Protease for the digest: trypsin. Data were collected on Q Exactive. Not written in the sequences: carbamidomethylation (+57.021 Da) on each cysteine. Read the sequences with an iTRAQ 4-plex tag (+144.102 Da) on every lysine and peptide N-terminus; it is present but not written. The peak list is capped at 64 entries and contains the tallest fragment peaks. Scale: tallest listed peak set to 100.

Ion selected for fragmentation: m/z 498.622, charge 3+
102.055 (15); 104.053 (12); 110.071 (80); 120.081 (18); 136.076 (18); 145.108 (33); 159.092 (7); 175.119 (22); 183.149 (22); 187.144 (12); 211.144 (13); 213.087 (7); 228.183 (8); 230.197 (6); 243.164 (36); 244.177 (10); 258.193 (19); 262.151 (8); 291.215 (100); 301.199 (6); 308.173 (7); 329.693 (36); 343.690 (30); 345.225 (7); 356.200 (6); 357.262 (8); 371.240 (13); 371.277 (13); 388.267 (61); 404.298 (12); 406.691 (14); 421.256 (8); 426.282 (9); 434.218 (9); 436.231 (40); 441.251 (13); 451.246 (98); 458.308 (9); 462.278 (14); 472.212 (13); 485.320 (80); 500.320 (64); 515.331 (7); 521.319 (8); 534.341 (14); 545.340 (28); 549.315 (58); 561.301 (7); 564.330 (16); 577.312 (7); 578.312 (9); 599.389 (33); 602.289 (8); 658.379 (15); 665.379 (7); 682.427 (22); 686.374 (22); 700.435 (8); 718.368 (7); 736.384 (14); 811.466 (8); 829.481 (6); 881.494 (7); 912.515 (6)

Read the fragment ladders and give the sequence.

Precursor record: m/z 498.622 | charge 3+ | neutral mass 1492.844 Da.

The y series is read from the C-terminus and starts from water plus a proton (19.018):
y1 291.215: +272.197 = K(+144.10)
y2 451.246: +160.031 = C(+57.02)
y3 564.330: +113.084 = L/I
y4 665.379: +101.049 = T
Between the last y ion and the whole peptide (MH+): 828.47 = unidentified residues

The b ions, taken from the N-terminus, build up from a proton (1.007):
b1 258.193: +257.186 = L/I with the terminal +144.10
b2 371.277: +113.084 = L/I
b3 500.320: +129.043 = E
b4 599.389: +99.069 = V
b5 700.435: +101.046 = T
b6 829.481: +129.046 = E

The sequence assigned to this spectrum is LIEVTETICK, and its computed mass is 1492.841 Da. Telling L from I takes more than these masses.

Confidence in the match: almost certain, 99%
Marked peaks: 102.06 = Imm-E | 145.11 = tag ion | 230.20 = a1 | 258.19 = b1 | 291.22 = y1 | 371.28 = b2 | 434.22 = y2-NH3 | 451.25 = y2 | 500.32 = b3 | 564.33 = y3 | 599.39 = b4 | 665.38 = y4 | 682.43 = b5-H2O | 700.44 = b5 | 811.47 = b6-H2O | 829.48 = b6 | 912.52 = b7-H2O